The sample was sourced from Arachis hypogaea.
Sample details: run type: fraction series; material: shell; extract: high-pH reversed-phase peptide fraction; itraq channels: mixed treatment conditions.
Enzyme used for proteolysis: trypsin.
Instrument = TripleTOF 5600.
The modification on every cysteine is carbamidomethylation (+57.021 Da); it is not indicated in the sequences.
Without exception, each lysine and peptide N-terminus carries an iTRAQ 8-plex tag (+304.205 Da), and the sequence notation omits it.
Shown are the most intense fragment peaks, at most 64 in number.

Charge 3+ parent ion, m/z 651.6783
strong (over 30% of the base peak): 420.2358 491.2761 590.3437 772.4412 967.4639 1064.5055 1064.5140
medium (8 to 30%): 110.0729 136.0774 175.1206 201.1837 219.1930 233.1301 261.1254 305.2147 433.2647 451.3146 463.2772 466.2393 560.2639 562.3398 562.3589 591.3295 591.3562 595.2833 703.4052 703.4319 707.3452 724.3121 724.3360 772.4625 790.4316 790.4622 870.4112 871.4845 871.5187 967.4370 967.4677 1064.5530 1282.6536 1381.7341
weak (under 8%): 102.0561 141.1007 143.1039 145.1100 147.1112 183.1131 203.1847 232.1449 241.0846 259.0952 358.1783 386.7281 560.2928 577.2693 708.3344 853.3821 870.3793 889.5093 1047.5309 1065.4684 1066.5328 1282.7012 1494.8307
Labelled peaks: 102.0561 (imm E); 136.0774 (imm Y); 175.1206 (y1); 233.1301 (internal PY-CO); 261.1254 (internal PY); 305.2147 (tag ion); 358.1783 (internal PPY); 420.2358 (b1); 463.2772 (a2); 491.2761 (b2); 590.3437 (b3); 703.4319 (b4); 707.3452 (y6); 772.4412 (b5-H2O); 790.4622 (b5); 853.3821 (y7-NH3); 870.4112 (y7); 871.5187 (b6-H2O); 967.4639 (y8); 1064.5140 (y9)
Best candidate: DAVISVPPYFGQAER (0.99)
PTMs: only the fixed ones; Formula: C82[13C]7H137N22[15N]O26; Precursor error: -9.2 ppm; Residues whose order the peaks leave open: F10-E14